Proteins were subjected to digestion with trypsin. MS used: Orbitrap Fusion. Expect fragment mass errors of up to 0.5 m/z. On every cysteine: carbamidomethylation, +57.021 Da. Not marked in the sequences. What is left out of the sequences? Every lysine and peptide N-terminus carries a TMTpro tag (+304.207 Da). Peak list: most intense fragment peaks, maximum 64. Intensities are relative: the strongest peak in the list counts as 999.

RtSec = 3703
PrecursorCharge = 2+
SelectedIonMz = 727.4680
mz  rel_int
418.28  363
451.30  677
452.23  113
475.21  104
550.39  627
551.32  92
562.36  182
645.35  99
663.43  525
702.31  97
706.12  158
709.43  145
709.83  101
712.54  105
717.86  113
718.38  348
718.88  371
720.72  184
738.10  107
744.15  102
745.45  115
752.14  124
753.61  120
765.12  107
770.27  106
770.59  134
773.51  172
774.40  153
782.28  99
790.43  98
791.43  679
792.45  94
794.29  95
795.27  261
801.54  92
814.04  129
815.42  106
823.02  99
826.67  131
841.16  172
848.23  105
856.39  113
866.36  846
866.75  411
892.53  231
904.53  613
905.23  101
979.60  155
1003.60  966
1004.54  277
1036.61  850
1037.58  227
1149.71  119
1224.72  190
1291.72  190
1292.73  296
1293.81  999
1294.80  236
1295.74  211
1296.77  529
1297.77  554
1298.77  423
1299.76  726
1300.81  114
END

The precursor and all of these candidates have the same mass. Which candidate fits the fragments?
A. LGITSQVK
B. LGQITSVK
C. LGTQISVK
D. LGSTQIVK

D fits best.

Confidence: firm
Assigned peaks: 1003.60 [b7], 1036.61 [y7], 791.43 [y4 or b5], 451.30 [y1], 550.39 [y2], 904.53 [b6], 663.43 [y3 or b4], 718.88 [p-H2O++], 418.28 [b1], 1004.54 [b7 isotope], 892.53 [y5], 1037.58 [y7 isotope], 562.36 [b3], 773.51 [b5-H2O or y4-H2O], 979.60 [y6], 452.23 [y1 isotope], 475.21 [b2], 645.35 [b4-H2O or y3-H2O], 551.32 [y2 isotope]